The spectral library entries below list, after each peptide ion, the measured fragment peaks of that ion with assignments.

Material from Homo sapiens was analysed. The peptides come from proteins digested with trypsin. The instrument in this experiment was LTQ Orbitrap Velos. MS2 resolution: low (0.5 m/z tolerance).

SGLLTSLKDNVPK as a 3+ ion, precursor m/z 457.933
144.89 3 b2
212.96 4
240.04 1
244.04 1
258.03 12 b3
258.92 2
343.15 2
371.09 5 b4
372.00 1 b4 isotope
403.89 2
409.96 13 y11+++
445.99 3
450.68 3 y8++
451.19 2
451.91 2
472.18 1 b5
501.33 33 y9++
548.72 2 y10-H2O++
549.24 1
557.90 100 y10++
558.84 2
605.25 3
614.46 70 y11++
615.34 2
642.97 15 y12++
Estimated probability: 0.99